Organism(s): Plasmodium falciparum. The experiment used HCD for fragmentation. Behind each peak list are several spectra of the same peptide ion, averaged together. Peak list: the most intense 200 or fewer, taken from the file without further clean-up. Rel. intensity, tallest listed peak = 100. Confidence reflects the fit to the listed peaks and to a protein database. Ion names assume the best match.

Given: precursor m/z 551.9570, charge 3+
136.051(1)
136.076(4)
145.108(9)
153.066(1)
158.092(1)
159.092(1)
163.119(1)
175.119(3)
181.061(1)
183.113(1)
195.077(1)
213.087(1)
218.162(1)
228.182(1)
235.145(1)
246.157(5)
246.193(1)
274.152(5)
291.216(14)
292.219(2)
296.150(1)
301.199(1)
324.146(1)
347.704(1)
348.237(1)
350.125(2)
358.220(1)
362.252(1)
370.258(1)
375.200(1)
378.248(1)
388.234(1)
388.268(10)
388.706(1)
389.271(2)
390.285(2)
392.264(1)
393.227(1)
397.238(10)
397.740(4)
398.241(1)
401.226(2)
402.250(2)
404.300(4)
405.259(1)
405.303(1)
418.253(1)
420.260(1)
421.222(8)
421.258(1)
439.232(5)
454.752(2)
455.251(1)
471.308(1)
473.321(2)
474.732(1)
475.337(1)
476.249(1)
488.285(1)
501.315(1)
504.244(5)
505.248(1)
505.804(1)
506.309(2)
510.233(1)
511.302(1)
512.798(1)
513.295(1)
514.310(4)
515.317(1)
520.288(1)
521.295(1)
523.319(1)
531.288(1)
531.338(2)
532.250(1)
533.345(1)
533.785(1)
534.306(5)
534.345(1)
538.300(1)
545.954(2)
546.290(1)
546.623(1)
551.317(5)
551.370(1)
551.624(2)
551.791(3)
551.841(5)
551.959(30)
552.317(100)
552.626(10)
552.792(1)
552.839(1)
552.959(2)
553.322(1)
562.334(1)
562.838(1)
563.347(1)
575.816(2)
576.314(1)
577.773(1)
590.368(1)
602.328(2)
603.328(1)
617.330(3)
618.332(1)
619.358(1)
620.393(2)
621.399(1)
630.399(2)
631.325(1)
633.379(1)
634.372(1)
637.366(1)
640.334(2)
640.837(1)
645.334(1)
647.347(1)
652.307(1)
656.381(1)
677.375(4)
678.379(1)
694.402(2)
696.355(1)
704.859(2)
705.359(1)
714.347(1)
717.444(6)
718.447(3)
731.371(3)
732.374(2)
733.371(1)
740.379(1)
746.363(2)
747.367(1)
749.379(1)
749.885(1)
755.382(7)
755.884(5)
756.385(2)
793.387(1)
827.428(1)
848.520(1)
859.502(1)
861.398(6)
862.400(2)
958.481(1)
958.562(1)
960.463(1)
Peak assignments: y1 at 175.119, y3 at 418.253, y4 at 531.338, y5 at 694.402, y5²⁺ at 347.704, y6²⁺ at 397.238, y7²⁺ at 454.752, y9²⁺ at 575.816, y10²⁺ at 640.334, y11²⁺ at 704.859, b1 at 246.157, b2 at 375.200, b3 at 504.244, b4 at 617.330, b6 at 861.398, b7 at 960.463, b11²⁺ at 740.379, y1-NH3 at 158.092, y3-NH3 at 401.226, y4-NH3 at 514.310, y5-NH3 at 677.375, y6-H2O²⁺ at 388.234, b11-H2O²⁺ at 731.371, a1 at 218.162, a3 at 476.249, precursor-H2O³⁺ at 545.954, precursor³⁺ at 551.959, precursor²⁺ at 827.428, internal-YISR at 520.288, Y immonium at 136.076, intact tag at 145.108, y6²⁺ 13C at 397.740, y6²⁺ 13C2 at 398.241, y7²⁺ 13C at 455.251, b3 13C at 505.248, y4-NH3 13C at 515.317, precursor-H2O³⁺ 13C at 546.290, precursor-H2O³⁺ 13C2 at 546.623, y9²⁺ 13C at 576.314, b4 13C at 618.332, y10²⁺ 13C at 640.837, y5-NH3 13C at 678.379, y11²⁺ 13C at 705.359, b6 13C at 862.400
Candidate: [iTRAQ4plex]-TEELEDVYISRR [firm, 99%]
Modified residues: an iTRAQ 4-plex tag on the N-terminus
Chemical formula: C68[13C]3H116N19[15N]O25
Bonds covered: 10 of 11
Order taken from the database: S10-R11